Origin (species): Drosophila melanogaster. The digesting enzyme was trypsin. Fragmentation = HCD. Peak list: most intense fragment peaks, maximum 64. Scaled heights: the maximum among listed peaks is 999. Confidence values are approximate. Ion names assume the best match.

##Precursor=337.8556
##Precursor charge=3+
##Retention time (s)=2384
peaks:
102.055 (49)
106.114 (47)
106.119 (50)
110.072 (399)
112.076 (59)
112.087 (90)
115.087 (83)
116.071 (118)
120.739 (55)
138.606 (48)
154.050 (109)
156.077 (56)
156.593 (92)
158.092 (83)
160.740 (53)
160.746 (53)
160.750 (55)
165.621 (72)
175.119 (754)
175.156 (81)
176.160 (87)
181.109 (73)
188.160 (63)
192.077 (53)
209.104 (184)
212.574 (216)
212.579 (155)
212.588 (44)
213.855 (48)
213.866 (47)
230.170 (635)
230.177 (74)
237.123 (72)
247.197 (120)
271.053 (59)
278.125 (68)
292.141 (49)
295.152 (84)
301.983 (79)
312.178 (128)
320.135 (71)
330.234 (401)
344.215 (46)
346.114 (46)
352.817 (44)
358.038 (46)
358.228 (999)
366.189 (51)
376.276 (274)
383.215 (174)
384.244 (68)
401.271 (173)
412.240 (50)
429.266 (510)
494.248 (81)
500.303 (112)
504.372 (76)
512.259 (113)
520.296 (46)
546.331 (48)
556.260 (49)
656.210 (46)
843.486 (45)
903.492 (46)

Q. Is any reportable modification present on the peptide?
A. Yes, the following: a TMT 6/10/11-plex tag on the N-terminus.

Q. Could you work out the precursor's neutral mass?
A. It comes to 1010.545 Da, via (m/z − 1.00728) × 3.

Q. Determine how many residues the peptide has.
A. Residues: 7.

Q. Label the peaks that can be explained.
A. 175.119: y1 +R; 312.178: y2 +H; 156.593: y2++; 383.215: y3 +A; 512.259: y4 +E; 358.228: b1 +[TMT6plex]-Q; 429.266: b2 +A; 500.303: b3 +A; 158.092: y1-NH3; 295.152: y2-NH3; 366.189: y3-NH3; 494.248: y4-H2O; 412.240: b2-NH3; 330.234: a1; 401.271: a2; 181.109: internal AH-CO; 209.104: internal AH; 102.055: imm. E; 110.072: imm. H; 112.087: imm. R-NH3; 230.170: tag ion

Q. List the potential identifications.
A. [TMT6plex]-QAAEAHR
How sure: almost certain

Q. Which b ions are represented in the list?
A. b1, b2 and b3.

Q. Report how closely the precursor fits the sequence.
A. The calculated m/z comes out at 337.8560, for an error of -1.0 ppm.

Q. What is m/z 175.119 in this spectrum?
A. Ion: y1. m/z: 175.119. Corresponds to the last residue (R), charge 1+.

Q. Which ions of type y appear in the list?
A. y1, y2, y3 and y4.